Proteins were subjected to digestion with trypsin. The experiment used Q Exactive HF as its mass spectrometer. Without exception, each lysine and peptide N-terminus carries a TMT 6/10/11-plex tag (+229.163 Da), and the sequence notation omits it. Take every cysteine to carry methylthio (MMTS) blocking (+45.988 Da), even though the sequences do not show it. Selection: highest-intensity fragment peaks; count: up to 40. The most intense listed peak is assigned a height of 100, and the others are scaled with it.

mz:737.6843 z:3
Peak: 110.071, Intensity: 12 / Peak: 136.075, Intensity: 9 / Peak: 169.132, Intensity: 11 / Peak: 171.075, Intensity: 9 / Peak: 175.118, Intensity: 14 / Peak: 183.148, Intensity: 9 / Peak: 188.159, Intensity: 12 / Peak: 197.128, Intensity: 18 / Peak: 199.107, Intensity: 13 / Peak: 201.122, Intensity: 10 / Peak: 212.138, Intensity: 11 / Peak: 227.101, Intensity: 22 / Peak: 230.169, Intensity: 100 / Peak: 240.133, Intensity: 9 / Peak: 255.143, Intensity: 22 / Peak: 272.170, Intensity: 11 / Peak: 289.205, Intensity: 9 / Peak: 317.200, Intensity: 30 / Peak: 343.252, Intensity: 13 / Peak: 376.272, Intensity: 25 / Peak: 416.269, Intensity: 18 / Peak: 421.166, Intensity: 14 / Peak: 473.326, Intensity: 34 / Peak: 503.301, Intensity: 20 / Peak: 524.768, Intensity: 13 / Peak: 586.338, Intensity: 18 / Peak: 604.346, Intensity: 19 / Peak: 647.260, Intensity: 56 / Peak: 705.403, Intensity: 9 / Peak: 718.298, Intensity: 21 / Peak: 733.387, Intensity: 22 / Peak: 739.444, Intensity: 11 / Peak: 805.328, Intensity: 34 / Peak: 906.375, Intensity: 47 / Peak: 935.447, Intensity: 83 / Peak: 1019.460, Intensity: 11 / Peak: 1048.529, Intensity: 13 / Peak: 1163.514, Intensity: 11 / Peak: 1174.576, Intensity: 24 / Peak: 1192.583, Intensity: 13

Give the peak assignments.
175.12 is y1, 272.17 is y2, 421.17 is y3, 647.26 is y5, 718.30 is y6, 805.33 is y7, 906.38 is y8, 1019.46 is y9, 1163.51 is y11, 317.20 is b1, 416.27 is b2, 503.30 is b3, 604.35 is b4, 733.39 is b5, 935.45 is b7, 1048.53 is b8, 1192.58 is b10, 255.14 is y2-17, 586.34 is b4-18, 1174.58 is b10-18, 289.21 is a1, 199.11 is internal PE-28, 201.12 is internal SL, 227.10 is internal PE, 230.17 is whole tag

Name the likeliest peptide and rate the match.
{"SVSTESDLGSLTSAPECPR": "confident, 99%"}

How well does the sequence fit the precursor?
The error is -3.9 ppm relative to the theoretical m/z of 737.6872.

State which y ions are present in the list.
y1, y2, y3, y5, y6, y7, y8, y9 and y11.

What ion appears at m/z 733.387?
m/z 733.387, ion b5, the first 5 residues (SVSTE), charge 1+.

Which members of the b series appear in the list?
b1, b2, b3, b4, b5, b7, b8 and b10.